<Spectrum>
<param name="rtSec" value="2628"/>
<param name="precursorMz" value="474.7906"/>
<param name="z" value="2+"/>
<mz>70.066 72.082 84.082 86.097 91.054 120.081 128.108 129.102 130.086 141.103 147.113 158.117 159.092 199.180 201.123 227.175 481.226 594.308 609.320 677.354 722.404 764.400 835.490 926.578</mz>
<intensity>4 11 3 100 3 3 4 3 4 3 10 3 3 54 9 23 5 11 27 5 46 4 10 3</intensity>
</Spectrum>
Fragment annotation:
  147.113 y1
  609.320 y5
  722.404 y6
  835.490 y7
  227.175 b2
  129.102 y1-H2O
  130.086 y1-NH3
  199.180 a2
  70.066 imm(P)
  84.082 imm(K-NH3)
  86.097 imm(L/I)
Potential peptides:
1. LILPLTEK, carrying a sodium ion in place of a proton (+21.982 Da) at an undetermined site, 0.90
Source protein: N-alpha-acetyltransferase 30 (MAK3, Q03503)
Residues: 154-161
Organism: Saccharomyces cerevisiae

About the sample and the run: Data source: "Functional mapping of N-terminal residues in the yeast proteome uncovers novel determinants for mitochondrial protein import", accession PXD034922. The sample is from Saccharomyces cerevisiae. The sample: strain: BY4741; material: cells; genotype: MAK3-protein A tagged; treatment: bait Mak3p (NatC); extract: IgG affinity purification of translating ribosomes (sel-TRAP). Proteolysis: trypsin. Acquired on Q Exactive with HCD.